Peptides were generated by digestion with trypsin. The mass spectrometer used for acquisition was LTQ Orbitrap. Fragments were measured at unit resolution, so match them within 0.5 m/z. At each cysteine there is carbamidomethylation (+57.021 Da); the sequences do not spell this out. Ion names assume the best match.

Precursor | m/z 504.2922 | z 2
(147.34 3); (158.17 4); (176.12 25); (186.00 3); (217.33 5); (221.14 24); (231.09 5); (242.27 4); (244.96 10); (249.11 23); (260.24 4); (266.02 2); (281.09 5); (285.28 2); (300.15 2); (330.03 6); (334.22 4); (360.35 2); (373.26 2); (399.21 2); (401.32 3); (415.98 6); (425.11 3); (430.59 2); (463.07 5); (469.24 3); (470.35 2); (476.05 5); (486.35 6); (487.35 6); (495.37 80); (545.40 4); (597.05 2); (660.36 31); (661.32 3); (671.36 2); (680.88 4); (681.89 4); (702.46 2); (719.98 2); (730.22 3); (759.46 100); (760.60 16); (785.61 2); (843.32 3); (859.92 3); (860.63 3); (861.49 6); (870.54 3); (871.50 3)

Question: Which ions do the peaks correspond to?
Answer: y2 = 260.24, y3 = 373.26, y5 = 545.40, y6 = 660.36, y7 = 759.46, b2 = 249.11, b8 = 861.49, y2-H2O = 242.27, b2-H2O = 231.09, a2 = 221.14, precursor-H2O^2 = 495.37, y6 iso1 = 661.32, y7 iso1 = 760.60

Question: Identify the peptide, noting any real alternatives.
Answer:
1. FTVDTALLK: confident, 99%